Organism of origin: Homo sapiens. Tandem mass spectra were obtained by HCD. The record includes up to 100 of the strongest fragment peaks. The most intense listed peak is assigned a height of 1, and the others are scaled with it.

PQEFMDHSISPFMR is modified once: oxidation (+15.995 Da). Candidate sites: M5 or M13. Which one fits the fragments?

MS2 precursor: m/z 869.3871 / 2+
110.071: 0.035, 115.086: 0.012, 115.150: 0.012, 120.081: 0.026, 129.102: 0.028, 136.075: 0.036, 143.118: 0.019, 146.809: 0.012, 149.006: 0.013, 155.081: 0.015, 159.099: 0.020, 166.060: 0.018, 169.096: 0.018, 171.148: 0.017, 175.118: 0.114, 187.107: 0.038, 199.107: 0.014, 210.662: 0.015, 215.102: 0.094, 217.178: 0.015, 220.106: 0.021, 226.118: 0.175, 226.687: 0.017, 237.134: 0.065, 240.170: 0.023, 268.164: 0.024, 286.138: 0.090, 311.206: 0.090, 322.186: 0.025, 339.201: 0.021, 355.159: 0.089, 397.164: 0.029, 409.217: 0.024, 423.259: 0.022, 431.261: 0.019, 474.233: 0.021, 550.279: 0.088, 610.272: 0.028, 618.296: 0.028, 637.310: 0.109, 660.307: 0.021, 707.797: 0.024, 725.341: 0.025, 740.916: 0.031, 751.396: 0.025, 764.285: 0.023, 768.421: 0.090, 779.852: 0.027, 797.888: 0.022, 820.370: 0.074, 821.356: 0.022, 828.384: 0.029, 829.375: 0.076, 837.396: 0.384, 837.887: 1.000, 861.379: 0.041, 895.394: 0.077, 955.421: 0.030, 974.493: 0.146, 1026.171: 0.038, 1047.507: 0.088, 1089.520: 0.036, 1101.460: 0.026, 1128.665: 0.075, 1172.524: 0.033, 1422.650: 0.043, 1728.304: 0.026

Result: site M5, PQEFM[+15.9949]DHSISPFMR. The ions y(4) at 550.279, y(5) at 637.310 and b(9) at 1101.460 fit M5 and not M13.

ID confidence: firm
Peak labels: y(1) = 175.118, y(4) = 550.279, y(5) = 637.310, b(2) = 226.118, b(3) = 355.159, b(6) = 764.285, b(9) = 1101.460, immonium H = 110.071, immonium F = 120.081